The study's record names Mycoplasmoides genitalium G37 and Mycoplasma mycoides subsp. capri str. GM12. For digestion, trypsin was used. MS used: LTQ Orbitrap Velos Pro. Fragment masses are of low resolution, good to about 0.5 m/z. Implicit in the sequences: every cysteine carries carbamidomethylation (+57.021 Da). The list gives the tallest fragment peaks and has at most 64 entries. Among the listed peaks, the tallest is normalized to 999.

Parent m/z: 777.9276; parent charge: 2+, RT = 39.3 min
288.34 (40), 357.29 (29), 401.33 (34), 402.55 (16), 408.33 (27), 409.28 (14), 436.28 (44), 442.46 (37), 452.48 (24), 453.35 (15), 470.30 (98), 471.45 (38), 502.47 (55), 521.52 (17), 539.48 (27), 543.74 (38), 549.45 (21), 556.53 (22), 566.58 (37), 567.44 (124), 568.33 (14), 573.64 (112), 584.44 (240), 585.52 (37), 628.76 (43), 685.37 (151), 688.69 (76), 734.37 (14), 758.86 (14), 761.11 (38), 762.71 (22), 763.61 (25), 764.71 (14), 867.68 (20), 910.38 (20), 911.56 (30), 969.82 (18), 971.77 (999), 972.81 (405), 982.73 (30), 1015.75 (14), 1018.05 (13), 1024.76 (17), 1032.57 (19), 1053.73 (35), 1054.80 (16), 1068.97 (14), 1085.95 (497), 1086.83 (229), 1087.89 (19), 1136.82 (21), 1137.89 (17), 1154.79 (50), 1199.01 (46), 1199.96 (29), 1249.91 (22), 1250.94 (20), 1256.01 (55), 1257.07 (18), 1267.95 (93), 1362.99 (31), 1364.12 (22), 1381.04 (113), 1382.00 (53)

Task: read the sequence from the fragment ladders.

Precursor: m/z 777.9276; charge: 2+; neutral mass: 1553.841 Da.

The y series is read from the C-terminus and starts from water plus a proton (19.018):
y2 288.34: +269.32 = maybe L/I + R; order not shown
y4 502.47: +214.13 = maybe D + V, or L/I + T; order not shown
y5 573.64: +71.17 = A
y6 688.69: +115.05 = D
y 971.77: +283.08 = maybe P + W; order not shown
y 1085.95: +114.18 = N
y 1199.01: +113.06 = L/I
y 1256.01: +57.00 = G
Interval from the last y ion to the full peptide (MH+): 298.84 = maybe L/I + W; order not shown

b series, N-terminal end first, starting from the mass of a proton (1.007):
b 357.29: +356.28 = an open gap
b 470.30: +113.01 = L/I
b 584.44: +114.14 = N
b 867.68: +283.24 = maybe P + W; order not shown
b 982.73: +115.05 = D
b 1053.73: +71.00 = A
b 1154.79: +101.06 = T
b 1267.95: +113.16 = L/I
b 1381.04: +113.09 = L/I
Final b -> MH+ less water: 155.80 = R

These steps get as far as [gap 298.84]GLN[gap 283.24]DATLLR, leaving the gaps open. L = Leu or Ile.

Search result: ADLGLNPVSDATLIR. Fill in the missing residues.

298.84 = ADL (calculated 299.148)
283.24 = PVS (calculated 283.153)
Total: 1553.841 Da calculated, 1553.841 Da from the precursor.

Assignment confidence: very strong, 99%
Peak labels: 288.34 y2, 502.47 y4, 573.64 y5, 688.69 y6, 971.77 y9, 1085.95 y10, 543.74 y10^2, 1199.01 y11, 1256.01 y12, 628.76 y12^2, 685.37 y13^2, 357.29 b4, 470.30 b5, 584.44 b6, 867.68 b9, 982.73 b10, 1053.73 b11, 1154.79 b12, 1267.95 b13, 1381.04 b14, 452.48 b5-H2O, 566.58 b6-H2O, 567.44 b6-NH3, 762.71 b8-H2O, 763.61 b8-NH3, 1136.82 b12-H2O, 1249.91 b13-H2O, 1362.99 b14-H2O, 442.46 a5, 471.45 b5+i, 568.33 b6-NH3+i, 585.52 b6+i, 764.71 b8-NH3+i, 972.81 y9+i, 1054.80 b11+i, 1086.83 y10+i, 1199.96 y11+i, 1257.07 y12+i, 1364.12 b14-H2O+i, 1382.00 b14+i